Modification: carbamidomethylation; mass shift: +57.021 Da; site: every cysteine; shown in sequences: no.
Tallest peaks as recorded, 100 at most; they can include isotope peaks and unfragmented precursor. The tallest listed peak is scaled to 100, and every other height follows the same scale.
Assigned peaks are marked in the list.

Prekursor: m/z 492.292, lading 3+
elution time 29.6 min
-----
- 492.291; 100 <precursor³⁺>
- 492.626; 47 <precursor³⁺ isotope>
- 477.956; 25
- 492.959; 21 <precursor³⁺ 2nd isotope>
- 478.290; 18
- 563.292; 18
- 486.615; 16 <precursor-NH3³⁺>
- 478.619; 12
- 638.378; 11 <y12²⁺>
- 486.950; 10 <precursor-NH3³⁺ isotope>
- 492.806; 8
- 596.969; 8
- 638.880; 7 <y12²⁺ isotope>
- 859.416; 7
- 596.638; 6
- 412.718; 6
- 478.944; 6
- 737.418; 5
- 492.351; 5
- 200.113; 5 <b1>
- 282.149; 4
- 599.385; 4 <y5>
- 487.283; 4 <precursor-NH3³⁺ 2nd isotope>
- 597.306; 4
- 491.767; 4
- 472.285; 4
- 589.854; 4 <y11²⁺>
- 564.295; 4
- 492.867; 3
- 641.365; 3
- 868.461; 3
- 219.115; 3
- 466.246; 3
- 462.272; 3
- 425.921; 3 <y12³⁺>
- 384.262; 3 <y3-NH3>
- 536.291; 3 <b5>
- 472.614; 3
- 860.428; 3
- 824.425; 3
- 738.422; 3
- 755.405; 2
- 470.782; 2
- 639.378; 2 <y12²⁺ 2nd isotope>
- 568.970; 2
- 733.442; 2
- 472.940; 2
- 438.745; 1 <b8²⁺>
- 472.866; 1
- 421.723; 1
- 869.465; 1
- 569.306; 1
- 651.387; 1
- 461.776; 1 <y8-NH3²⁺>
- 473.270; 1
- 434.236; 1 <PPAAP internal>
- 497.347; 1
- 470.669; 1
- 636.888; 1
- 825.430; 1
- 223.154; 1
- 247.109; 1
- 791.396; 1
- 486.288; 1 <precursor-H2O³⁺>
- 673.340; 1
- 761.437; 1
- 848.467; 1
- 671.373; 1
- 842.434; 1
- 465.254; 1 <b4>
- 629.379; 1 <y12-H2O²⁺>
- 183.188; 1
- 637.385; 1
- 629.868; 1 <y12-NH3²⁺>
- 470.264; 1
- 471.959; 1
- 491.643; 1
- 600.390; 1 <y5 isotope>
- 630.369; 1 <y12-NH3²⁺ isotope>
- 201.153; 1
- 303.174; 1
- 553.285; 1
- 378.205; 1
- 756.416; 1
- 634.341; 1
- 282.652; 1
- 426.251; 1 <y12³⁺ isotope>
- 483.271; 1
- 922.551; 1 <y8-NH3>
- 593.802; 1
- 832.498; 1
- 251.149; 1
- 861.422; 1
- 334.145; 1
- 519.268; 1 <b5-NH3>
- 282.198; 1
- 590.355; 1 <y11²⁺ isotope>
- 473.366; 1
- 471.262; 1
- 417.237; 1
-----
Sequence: (+43.01)-RPPAAPSRPTIIR
ID confidence: fairly high, 90%
Elemental formula: C64H111N23O17
Explained intensity: 54%
From protein: Dynamin-2 (DNM2, P50570)
Species: Homo sapiens

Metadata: The sample under study is from Homo sapiens. The sample: strain: BT-474; material: cultured breast cancer cells; extract: full proteome, hydrophilic strong anion exchange fractionation; fraction: 3. The digestion used trypsin. Spectra were acquired by HCD fragmentation.